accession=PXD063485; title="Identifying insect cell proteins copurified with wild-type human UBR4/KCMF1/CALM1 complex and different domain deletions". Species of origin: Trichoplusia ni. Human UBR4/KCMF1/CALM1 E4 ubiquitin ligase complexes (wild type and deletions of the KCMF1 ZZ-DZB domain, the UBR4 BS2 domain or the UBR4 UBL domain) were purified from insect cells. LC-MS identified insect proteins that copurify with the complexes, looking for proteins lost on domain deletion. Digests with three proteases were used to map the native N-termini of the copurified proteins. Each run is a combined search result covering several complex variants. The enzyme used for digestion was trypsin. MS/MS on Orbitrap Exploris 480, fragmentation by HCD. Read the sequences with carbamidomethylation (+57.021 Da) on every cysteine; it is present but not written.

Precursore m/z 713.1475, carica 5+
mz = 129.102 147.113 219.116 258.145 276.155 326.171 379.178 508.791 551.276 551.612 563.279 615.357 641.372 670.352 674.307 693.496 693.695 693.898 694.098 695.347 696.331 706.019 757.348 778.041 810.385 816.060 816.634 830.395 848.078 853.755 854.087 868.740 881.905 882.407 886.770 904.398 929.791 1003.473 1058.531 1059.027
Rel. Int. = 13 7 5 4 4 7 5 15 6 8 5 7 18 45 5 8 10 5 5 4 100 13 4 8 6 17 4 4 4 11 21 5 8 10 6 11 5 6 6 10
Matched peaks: 129.10 -> y1-H2O, 147.11 -> y1, 379.18 -> b7-H2O^2, 563.28 -> y6, 674.31 -> b6, 706.02 -> y19^3, 757.35 -> b7-H2O, 778.04 -> y21^3, 816.06 -> y22^3, 853.76 -> y23^3, 854.09 -> y23^3+i, 881.91 -> y16^2, 882.41 -> y16^2+i, 886.77 -> y24^3, 904.40 -> b8, 929.79 -> y25^3, 1003.47 -> b9, 1058.53 -> y19^2, 1059.03 -> y19^2+i
Assignment: KQSNDTTEVLNTDPKKPCVRDLEQSDGSNSAK
Confidence in the match: 90%
Other candidates: none in contention
Mods: only the fixed ones; Elemental formula: C144H241N45O58S; Monoisotopic mass: 3560.7013 Da; Intensity explained: 38%; Cleavages seen: 10 of 31; From protein: Remodeling and spacing factor 1-like (LOC113497447, A0A7E5VXF6); Position in protein: 515-546; Residues whose order the peaks leave open: K1-T6, T12-D13, P14-K16, P17-D26, G27-A31